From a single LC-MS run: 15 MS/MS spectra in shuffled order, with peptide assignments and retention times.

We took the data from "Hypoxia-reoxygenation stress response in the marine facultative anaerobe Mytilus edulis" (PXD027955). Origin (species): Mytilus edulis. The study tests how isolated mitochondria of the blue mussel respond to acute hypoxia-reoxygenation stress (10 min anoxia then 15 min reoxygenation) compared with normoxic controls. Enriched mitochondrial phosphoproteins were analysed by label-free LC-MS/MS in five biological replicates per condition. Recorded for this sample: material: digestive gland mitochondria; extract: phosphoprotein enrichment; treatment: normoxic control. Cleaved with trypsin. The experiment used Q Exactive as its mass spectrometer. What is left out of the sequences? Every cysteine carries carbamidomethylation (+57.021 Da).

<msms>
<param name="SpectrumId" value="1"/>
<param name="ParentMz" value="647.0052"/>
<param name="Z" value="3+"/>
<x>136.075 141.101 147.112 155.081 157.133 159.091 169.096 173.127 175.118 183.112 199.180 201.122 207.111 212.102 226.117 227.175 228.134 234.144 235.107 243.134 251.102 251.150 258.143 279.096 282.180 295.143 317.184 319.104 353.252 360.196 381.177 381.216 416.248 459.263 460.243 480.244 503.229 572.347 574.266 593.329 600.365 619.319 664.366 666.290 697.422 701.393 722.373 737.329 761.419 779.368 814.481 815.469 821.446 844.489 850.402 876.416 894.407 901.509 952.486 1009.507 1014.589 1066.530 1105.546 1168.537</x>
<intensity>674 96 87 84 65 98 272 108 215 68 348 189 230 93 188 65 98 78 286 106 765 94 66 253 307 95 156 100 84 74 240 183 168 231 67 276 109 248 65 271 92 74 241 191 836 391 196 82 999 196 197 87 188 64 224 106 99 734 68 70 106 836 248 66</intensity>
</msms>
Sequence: YAICSAIAATGVPALVM[+15.9949]SK
ID confidence: firm
Fragment matches: 136.075 -> Imm-Y | 147.112 -> y1 | 207.111 -> a2 | 234.144 -> y2 | 235.107 -> b2 | 258.143 -> TGV internal | 282.180 -> PAL internal | 319.104 -> CSA internal | 360.196 -> LVM[+15.9949] internal | 381.177 -> y3 | 381.216 -> y7(2+) | 416.248 -> y4-64 | 459.263 -> y9(2+) | 480.244 -> y4 | 593.329 -> y5 | 600.365 -> y6-64 | 664.366 -> y6 | 666.290 -> b6 | 697.422 -> y7-64 | 761.419 -> y7 | 779.368 -> b7 | 850.402 -> b8
RT (min): 111.0

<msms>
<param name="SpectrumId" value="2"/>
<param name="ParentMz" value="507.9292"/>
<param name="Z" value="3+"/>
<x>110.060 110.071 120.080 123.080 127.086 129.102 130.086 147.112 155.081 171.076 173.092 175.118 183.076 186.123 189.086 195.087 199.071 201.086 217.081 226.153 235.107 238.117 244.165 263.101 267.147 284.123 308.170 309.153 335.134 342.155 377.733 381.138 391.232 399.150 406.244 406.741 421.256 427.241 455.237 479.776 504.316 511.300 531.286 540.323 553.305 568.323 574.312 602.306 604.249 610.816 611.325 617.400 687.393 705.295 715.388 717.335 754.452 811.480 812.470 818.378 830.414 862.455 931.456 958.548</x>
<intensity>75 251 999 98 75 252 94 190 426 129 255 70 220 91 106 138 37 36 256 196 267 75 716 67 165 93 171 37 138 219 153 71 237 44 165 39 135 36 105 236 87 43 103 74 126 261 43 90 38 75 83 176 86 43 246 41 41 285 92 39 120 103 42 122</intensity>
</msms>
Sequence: EATDFFGHLLFPK
ID confidence: firm
Fragment matches: 110.071 -> Imm-H | 120.080 -> Imm-F | 129.102 -> y1-18 | 130.086 -> y1-17 | 147.112 -> y1 | 173.092 -> a2 | 183.076 -> b2-18 | 189.086 -> TD-28 internal | 195.087 -> GH internal | 199.071 -> TD-18 internal | 201.086 -> b2 | 217.081 -> TD internal | 226.153 -> y2-18 | 235.107 -> DF-28 internal | 244.165 -> y2 | 263.101 -> DF internal | 284.123 -> b3-18 | 308.170 -> GHL internal | 342.155 -> FGH internal | 377.733 -> y6(2+) | 391.232 -> y3 | 399.150 -> b4-18 | 406.244 -> y7(2+) | 421.256 -> GHLL internal | 455.237 -> FGHL internal | 479.776 -> y8(2+) | 504.316 -> y4 | 511.300 -> HLLF internal | 553.305 -> y9(2+) | 602.306 -> y10-17(2+) | 617.400 -> y5 | 754.452 -> y6 | 811.480 -> y7 | 958.548 -> y8
RT (min): 132.2

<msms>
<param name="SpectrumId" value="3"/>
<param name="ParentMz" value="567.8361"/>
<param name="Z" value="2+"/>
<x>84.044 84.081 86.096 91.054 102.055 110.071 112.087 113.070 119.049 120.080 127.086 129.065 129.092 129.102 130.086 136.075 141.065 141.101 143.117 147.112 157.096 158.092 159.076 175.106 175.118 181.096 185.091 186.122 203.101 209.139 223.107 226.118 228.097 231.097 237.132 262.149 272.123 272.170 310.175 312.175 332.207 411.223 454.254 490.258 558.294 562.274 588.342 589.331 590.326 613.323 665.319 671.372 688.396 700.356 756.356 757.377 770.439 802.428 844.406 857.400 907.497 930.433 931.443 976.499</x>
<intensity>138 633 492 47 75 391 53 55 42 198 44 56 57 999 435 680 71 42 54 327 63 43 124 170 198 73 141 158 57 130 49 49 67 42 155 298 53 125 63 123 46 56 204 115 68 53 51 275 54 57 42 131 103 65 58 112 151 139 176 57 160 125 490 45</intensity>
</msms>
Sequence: KVHVIFTYK
ID confidence: firm
Fragment matches: 84.081 -> Imm-K-17 | 86.096 -> Imm-L/I | 110.071 -> Imm-H | 120.080 -> Imm-F | 129.102 -> y1-18 | 130.086 -> y1-17 | 136.075 -> Imm-Y | 147.112 -> y1 | 310.175 -> y2 | 411.223 -> y3 | 454.254 -> y7(2+) | 558.294 -> y4 | 671.372 -> y5 | 770.439 -> y6 | 907.497 -> y7
RT (min): 36.6

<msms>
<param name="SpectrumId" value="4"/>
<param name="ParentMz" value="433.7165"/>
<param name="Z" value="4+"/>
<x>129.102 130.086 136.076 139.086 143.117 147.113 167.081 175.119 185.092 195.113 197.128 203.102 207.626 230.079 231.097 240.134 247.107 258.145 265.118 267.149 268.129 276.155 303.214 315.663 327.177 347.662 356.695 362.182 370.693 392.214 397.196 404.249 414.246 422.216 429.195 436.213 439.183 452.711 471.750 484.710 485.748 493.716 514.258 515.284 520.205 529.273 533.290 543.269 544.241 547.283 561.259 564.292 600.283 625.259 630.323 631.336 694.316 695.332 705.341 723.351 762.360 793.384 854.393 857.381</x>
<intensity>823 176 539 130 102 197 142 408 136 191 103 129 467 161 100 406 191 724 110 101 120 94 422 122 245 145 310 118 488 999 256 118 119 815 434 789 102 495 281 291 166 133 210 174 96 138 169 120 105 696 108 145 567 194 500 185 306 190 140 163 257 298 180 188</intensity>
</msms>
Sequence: NRRPESMVGGDEKEK
ID confidence: firm
Fragment matches: 129.102 -> y1-18 | 130.086 -> y1-17 | 147.113 -> y1 | 258.145 -> y2-18 | 267.149 -> y4(2+) | 276.155 -> y2 | 327.177 -> b5(2+) | 362.182 -> b10(3+) | 370.693 -> b6(2+) | 404.249 -> y3 | 422.216 -> y8-18(2+) | 436.213 -> b7(2+) | 485.748 -> b8(2+) | 514.258 -> b9(2+) | 515.284 -> y4-18 | 533.290 -> y4 | 544.241 -> PESMV internal | 600.283 -> b11(2+) | 705.341 -> y6 | 723.351 -> b6-17 | 762.360 -> y7 | 854.393 -> b7-17
RT (min): 12.5

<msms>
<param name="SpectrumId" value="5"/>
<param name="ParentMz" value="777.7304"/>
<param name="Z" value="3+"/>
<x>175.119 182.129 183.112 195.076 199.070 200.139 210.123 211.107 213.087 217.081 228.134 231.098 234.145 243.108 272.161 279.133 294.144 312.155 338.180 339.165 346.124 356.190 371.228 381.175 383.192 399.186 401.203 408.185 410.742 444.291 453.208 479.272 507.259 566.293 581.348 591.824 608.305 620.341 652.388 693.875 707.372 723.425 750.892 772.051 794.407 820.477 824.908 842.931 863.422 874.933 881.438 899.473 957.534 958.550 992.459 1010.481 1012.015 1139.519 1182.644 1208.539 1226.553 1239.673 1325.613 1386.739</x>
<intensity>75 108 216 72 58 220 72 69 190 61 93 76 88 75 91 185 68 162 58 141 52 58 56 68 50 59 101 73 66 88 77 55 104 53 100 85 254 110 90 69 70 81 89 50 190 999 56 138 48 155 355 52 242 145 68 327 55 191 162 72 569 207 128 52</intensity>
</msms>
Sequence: QVQNITM[+15.9949]NFGPQHPAAHGVLR
ID confidence: firm
Fragment matches: 175.119 -> y1 | 200.139 -> a2 | 210.123 -> b2-18 | 211.107 -> b2-17 | 228.134 -> b2 | 243.108 -> QN internal | 338.180 -> b3-18 | 339.165 -> b3-17 | 356.190 -> b3 | 410.742 -> y8(2+) | 444.291 -> y4 | 453.208 -> b4-17 | 479.272 -> y9(2+) | 566.293 -> b5-17 | 581.348 -> y5 | 591.824 -> y11(2+) | 620.341 -> y12(2+) | 652.388 -> y6 | 693.875 -> y13(2+) | 723.425 -> y7 | 750.892 -> y14(2+) | 772.051 -> prec-17(3+) | 820.477 -> y8 | 842.931 -> y16-64(2+) | 874.933 -> y16(2+) | 957.534 -> y9 | 1182.644 -> y11 | 1239.673 -> y12 | 1386.739 -> y13
RT (min): 56.9

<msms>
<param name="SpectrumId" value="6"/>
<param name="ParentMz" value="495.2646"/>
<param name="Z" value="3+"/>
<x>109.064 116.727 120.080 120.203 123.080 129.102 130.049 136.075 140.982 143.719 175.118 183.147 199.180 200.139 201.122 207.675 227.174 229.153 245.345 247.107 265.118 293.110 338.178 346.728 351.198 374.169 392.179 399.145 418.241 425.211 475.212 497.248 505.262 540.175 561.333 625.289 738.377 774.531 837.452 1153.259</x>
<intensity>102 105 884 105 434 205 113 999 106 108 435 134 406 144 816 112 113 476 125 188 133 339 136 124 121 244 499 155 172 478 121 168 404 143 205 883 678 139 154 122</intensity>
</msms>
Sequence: EYVLLQLEASYR
ID confidence: firm
Fragment matches: 136.075 -> Imm-Y | 175.118 -> y1 | 199.180 -> LL-28 internal | 227.174 -> LL internal | 265.118 -> a2 | 293.110 -> b2 | 338.178 -> y2 | 374.169 -> b3-18 | 392.179 -> b3 | 425.211 -> y3 | 505.262 -> b4 | 625.289 -> y5 | 738.377 -> y6
RT (min): 121.9

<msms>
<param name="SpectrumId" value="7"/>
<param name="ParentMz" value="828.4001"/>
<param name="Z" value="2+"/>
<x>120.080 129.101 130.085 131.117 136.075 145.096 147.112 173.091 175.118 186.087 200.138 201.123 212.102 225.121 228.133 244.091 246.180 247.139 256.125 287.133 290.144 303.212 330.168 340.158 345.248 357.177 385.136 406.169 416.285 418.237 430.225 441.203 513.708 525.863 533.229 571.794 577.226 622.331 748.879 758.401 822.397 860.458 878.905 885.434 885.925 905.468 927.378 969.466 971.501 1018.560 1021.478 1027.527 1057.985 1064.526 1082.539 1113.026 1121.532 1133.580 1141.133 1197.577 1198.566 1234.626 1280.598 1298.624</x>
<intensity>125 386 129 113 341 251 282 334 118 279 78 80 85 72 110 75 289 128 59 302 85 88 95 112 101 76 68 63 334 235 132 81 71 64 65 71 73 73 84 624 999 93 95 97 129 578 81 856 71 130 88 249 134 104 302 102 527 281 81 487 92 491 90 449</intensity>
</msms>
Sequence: ATGQTDLFGM[+15.9949]SDAVVK
ID confidence: firm
Fragment matches: 120.080 -> Imm-F | 129.101 -> y1-18 | 130.085 -> y1-17 | 145.096 -> a2 | 147.112 -> y1 | 173.091 -> b2 | 186.087 -> GQ internal | 212.102 -> b3-18 | 246.180 -> y2 | 287.133 -> TGQ internal | 340.158 -> b4-18 | 345.248 -> y3 | 416.285 -> y4 | 441.203 -> b5-18 | 758.401 -> y8-64 | 822.397 -> y8 | 905.468 -> y9-64 | 969.466 -> y9 | 1133.580 -> y11-64 | 1197.577 -> y11 | 1234.626 -> y12-64 | 1298.624 -> y12
RT (min): 79.6

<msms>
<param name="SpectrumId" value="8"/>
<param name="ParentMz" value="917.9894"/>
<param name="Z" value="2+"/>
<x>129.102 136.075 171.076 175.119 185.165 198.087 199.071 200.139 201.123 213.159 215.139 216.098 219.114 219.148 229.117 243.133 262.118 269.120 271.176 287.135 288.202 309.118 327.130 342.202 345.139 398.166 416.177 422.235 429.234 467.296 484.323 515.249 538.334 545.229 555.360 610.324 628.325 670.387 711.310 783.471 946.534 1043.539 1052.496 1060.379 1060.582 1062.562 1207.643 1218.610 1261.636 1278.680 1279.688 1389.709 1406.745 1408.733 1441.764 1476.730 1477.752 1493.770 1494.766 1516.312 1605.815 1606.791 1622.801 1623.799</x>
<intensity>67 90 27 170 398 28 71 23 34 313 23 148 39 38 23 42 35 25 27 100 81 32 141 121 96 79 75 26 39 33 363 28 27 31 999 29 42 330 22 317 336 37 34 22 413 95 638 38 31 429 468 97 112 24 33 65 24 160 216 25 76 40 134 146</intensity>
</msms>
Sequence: VIESQAFNYLDAPVLR
ID confidence: firm
Fragment matches: 136.075 -> Imm-Y | 175.119 -> y1 | 185.165 -> a2 | 198.087 -> SQ-18 internal | 201.123 -> LD-28 internal | 213.159 -> b2 | 215.139 -> IE-28 internal | 216.098 -> SQ internal | 219.114 -> AF internal | 229.117 -> LD internal | 243.133 -> IE internal | 262.118 -> FN internal | 271.176 -> y2-17 | 287.135 -> SQA internal | 288.202 -> y2 | 327.130 -> ESQ-18 internal | 342.202 -> b3 | 345.139 -> ESQ internal | 416.177 -> ESQA internal | 429.234 -> b4 | 467.296 -> y4-17 | 484.323 -> y4 | 538.334 -> y5-17 | 555.360 -> y5 | 610.324 -> b6-18 | 628.325 -> b6 | 670.387 -> y6 | 783.471 -> y7 | 946.534 -> y8 | 1052.496 -> b9 | 1060.582 -> y9 | 1207.643 -> y10 | 1278.680 -> y11 | 1279.688 -> y11 iso1 | 1389.709 -> y12-17 | 1406.745 -> y12 | 1493.770 -> y13 | 1494.766 -> y13 iso1 | 1622.801 -> y14 | 1623.799 -> y14 iso1
RT (min): 113.0

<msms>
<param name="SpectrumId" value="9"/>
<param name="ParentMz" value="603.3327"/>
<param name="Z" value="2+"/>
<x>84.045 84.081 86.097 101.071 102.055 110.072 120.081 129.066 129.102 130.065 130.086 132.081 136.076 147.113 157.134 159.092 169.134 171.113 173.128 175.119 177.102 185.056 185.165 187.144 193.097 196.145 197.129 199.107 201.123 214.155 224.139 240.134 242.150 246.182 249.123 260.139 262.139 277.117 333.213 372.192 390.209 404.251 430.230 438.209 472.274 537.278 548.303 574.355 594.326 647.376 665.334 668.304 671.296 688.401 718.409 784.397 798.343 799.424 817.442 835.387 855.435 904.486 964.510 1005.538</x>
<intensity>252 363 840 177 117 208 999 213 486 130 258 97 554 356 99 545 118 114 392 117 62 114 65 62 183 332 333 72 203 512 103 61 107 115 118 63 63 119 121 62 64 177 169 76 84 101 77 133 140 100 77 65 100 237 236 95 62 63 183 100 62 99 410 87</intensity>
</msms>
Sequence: SLTWAVNSTVK
ID confidence: firm
Fragment matches: 84.081 -> Imm-K-17 | 86.097 -> Imm-L/I | 129.102 -> y1-18 | 130.086 -> y1-17 | 147.113 -> y1 | 159.092 -> Imm-W | 173.128 -> a2 | 201.123 -> b2 | 246.182 -> y2 | 548.303 -> y5 | 594.326 -> prec-18(2+) | 647.376 -> y6 | 718.409 -> y7 | 904.486 -> y8 | 1005.538 -> y9
RT (min): 71.1

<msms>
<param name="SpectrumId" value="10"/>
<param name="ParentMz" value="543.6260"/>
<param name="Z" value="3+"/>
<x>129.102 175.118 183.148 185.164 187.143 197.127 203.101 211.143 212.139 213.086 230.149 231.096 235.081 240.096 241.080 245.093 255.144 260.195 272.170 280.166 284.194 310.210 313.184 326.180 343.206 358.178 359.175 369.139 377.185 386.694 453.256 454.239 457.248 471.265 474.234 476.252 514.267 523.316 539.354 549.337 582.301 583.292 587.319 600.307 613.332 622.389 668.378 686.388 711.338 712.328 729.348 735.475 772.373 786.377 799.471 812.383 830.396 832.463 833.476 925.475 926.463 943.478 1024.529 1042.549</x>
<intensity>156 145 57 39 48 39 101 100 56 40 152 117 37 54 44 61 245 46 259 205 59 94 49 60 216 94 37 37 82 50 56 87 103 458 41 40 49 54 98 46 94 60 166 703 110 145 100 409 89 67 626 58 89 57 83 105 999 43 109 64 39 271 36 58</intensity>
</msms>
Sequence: TKM[+15.9949]PLVITEEQAPR
ID confidence: firm
Fragment matches: 175.118 -> y1 | 183.148 -> PL-28 internal | 203.101 -> TE-28 internal | 211.143 -> PL internal | 212.139 -> b2-18 | 213.086 -> TE-18 internal | 230.149 -> b2 | 231.096 -> TE internal | 245.093 -> M[+15.9949]P internal | 255.144 -> y2-17 | 272.170 -> y2 | 310.210 -> PLV internal | 313.184 -> b3-64 | 326.180 -> y3-17 | 343.206 -> y3 | 358.178 -> M[+15.9949]PL internal | 359.175 -> b3-18 | 377.185 -> b3 | 453.256 -> y4-18 | 454.239 -> y4-17 | 457.248 -> M[+15.9949]PLV internal | 471.265 -> y4 | 474.234 -> b4 | 582.301 -> y5-18 | 587.319 -> b5 | 600.307 -> y5 | 622.389 -> b6-64 | 668.378 -> b6-18 | 686.388 -> b6 | 711.338 -> y6-18 | 712.328 -> y6-17 | 729.348 -> y6 | 735.475 -> b7-64 | 799.471 -> b7 | 812.383 -> y7-18 | 830.396 -> y7 | 925.475 -> y8-18 | 943.478 -> y8 | 1024.529 -> y9-18 | 1042.549 -> y9
RT (min): 46.8

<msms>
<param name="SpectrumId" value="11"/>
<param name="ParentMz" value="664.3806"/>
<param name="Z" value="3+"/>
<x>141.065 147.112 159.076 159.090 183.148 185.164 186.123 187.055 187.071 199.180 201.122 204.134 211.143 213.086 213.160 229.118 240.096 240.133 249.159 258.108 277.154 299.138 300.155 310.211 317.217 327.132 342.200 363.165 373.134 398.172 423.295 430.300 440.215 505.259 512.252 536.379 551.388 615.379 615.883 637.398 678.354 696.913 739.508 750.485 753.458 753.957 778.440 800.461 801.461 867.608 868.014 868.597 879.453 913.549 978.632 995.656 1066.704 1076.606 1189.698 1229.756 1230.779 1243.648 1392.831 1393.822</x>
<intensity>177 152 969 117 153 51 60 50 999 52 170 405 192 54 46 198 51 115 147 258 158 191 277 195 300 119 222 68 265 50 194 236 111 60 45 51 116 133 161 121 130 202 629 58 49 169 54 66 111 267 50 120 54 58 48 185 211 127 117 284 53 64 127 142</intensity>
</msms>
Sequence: DAADLLYYAQKPLVIIGK
ID confidence: firm
Fragment matches: 147.112 -> y1 | 159.076 -> a2 | 183.148 -> PL-28 internal | 185.164 -> LV-28 internal | 186.123 -> y2-18 | 187.071 -> b2 | 201.122 -> DL-28 internal | 204.134 -> y2 | 211.143 -> PL internal | 213.160 -> LV internal | 229.118 -> DL internal | 240.096 -> b3-18 | 249.159 -> LY-28 internal | 258.108 -> b3 | 277.154 -> LY internal | 299.138 -> YY-28 internal | 300.155 -> ADL internal | 310.211 -> PLV internal | 317.217 -> y3 | 327.132 -> YY internal | 342.200 -> DLL internal | 363.165 -> YAQ internal | 373.134 -> b4 | 398.172 -> YYA internal | 423.295 -> PLVI internal | 430.300 -> y4 | 440.215 -> LYY internal | 536.379 -> PLVII internal | 615.379 -> y11(2+) | 615.883 -> y11(2+) iso1 | 696.913 -> y12(2+) | 739.508 -> y7 | 753.458 -> y13(2+) | 867.608 -> y8 | 978.632 -> y9-17 | 995.656 -> y9 | 1066.704 -> y10 | 1229.756 -> y11 | 1392.831 -> y12
RT (min): 136.6

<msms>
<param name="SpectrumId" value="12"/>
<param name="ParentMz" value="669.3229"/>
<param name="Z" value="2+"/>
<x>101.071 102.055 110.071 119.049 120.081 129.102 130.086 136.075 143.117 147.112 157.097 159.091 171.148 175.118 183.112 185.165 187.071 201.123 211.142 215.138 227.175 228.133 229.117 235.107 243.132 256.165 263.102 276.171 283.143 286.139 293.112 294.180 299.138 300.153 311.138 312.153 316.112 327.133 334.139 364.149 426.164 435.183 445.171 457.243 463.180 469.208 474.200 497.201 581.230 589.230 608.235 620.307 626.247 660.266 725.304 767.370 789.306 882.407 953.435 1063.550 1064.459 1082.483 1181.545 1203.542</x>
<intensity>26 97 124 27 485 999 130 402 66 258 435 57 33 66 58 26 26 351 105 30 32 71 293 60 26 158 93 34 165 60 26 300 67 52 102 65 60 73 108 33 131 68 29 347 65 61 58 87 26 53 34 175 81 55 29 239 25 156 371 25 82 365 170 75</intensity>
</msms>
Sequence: GVVEADFYYFK
ID confidence: firm
Fragment matches: 102.055 -> Imm-E | 120.081 -> Imm-F | 129.102 -> a2 | 130.086 -> y1-17 | 136.075 -> Imm-Y | 147.112 -> y1 | 157.097 -> b2 | 187.071 -> AD internal | 201.123 -> VE-28 internal | 229.117 -> VE internal | 235.107 -> DF-28 internal | 256.165 -> b3 | 263.102 -> DF internal | 276.171 -> y2-18 | 283.143 -> FY-28 internal | 294.180 -> y2 | 299.138 -> YY-28 internal | 300.153 -> VEA internal | 311.138 -> FY internal | 316.112 -> EAD internal | 327.133 -> YY internal | 334.139 -> ADF internal | 426.164 -> DFY internal | 457.243 -> y3 | 463.180 -> EADF internal | 474.200 -> FYY internal | 497.201 -> ADFY internal | 589.230 -> DFYY internal | 620.307 -> y4 | 767.370 -> y5 | 882.407 -> y6 | 953.435 -> y7 | 1064.459 -> y8-18 | 1082.483 -> y8 | 1181.545 -> y9
RT (min): 104.8

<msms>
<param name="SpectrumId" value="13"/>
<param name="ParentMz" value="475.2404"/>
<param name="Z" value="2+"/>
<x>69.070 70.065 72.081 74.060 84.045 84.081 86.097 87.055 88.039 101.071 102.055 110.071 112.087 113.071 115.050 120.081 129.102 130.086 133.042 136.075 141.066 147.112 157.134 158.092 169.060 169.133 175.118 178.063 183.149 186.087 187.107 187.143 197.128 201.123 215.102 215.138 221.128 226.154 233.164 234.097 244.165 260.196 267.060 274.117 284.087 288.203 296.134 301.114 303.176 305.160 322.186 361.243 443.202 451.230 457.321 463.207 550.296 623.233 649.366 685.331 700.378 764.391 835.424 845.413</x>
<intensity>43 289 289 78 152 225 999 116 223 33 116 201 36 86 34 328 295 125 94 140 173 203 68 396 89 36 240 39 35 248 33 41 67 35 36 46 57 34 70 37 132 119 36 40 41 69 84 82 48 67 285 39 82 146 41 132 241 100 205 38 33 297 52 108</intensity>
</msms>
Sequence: NADVVEFR
ID confidence: firm
Fragment matches: 72.081 -> Imm-V | 84.045 -> Imm-E-18 | 87.055 -> a1 | 88.039 -> Imm-D | 102.055 -> Imm-E | 112.087 -> Imm-R-17 | 120.081 -> Imm-F | 158.092 -> a2 | 169.060 -> b2-17 | 175.118 -> y1 | 186.087 -> b2 | 284.087 -> b3-17 | 301.114 -> b3 | 305.160 -> y2-17 | 322.186 -> y2 | 451.230 -> y3 | 550.296 -> y4 | 649.366 -> y5 | 764.391 -> y6 | 835.424 -> y7
RT (min): 56.5

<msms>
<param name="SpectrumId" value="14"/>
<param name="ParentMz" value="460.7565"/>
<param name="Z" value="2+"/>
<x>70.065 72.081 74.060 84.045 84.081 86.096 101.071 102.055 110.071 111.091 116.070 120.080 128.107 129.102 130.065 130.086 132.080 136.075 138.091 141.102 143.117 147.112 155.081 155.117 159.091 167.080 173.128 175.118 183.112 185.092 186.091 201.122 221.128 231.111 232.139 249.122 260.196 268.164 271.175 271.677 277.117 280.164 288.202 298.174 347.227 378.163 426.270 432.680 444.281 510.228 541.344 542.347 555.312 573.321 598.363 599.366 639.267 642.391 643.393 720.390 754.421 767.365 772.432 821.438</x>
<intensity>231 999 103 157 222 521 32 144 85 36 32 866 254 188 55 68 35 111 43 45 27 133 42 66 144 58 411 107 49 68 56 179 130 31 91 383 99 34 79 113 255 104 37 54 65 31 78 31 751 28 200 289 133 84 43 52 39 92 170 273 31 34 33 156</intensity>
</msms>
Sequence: VTFEPSLK
ID confidence: firm
Fragment matches: 70.065 -> Imm-P | 72.081 -> Imm-V | 74.060 -> Imm-T | 84.045 -> Imm-E-18 | 84.081 -> Imm-K-17 | 86.096 -> Imm-L/I | 102.055 -> Imm-E | 120.080 -> Imm-F | 129.102 -> y1-18 | 130.086 -> y1-17 | 147.112 -> y1 | 167.080 -> PS-18 internal | 173.128 -> a2 | 183.112 -> b2-18 | 185.092 -> PS internal | 201.122 -> b2 | 221.128 -> TF-28 internal | 231.111 -> TF-18 internal | 249.122 -> TF internal | 260.196 -> y2 | 277.117 -> FE internal | 280.164 -> PSL-18 internal | 298.174 -> PSL internal | 347.227 -> y3 | 378.163 -> TFE internal | 426.270 -> y4-18 | 444.281 -> y4 | 555.312 -> y5-18 | 573.321 -> y5 | 720.390 -> y6 | 821.438 -> y7
RT (min): 62.5

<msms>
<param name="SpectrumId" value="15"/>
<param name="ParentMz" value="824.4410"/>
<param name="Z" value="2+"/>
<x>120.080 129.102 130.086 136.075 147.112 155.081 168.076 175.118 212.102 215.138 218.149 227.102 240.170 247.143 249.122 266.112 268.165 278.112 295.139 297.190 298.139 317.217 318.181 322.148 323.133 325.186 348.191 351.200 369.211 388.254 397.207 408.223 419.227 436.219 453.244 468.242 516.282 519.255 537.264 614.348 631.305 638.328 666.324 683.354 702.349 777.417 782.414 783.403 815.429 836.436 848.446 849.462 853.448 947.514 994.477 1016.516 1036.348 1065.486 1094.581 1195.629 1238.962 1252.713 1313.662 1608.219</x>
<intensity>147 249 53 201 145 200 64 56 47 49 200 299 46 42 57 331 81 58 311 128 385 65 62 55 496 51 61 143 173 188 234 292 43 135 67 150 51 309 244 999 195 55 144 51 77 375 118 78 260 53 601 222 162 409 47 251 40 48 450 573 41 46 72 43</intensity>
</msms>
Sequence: QGPGLTFVAYPEAVAK
ID confidence: firm
Fragment matches: 120.080 -> Imm-F | 129.102 -> y1-18 | 130.086 -> y1-17 | 136.075 -> Imm-Y | 147.112 -> y1 | 155.081 -> GP internal | 168.076 -> b2-18 | 212.102 -> GPG internal | 215.138 -> LT internal | 218.149 -> y2 | 227.102 -> PE internal | 247.143 -> FV internal | 249.122 -> TF internal | 266.112 -> b3-17 | 268.165 -> PGL internal | 298.139 -> PEA internal | 317.217 -> y3 | 318.181 -> FVA internal | 322.148 -> b4-18 | 323.133 -> b4-17 | 325.186 -> GPGL internal | 348.191 -> TFV internal | 369.211 -> PGLT internal | 388.254 -> y4 | 397.207 -> PEAV internal | 419.227 -> GLTF internal | 436.219 -> b5-17 | 453.244 -> b5 | 468.242 -> PEAVA internal | 516.282 -> PGLTF internal | 537.264 -> b6-17 | 614.348 -> y6 | 683.354 -> b7-18 | 777.417 -> y7 | 782.414 -> b8-18 | 783.403 -> b8-17 | 815.429 -> prec-18(2+) | 848.446 -> y8 | 853.448 -> b9-18 | 947.514 -> y9 | 1016.516 -> b10-18 | 1094.581 -> y10 | 1195.629 -> y11
RT (min): 95.3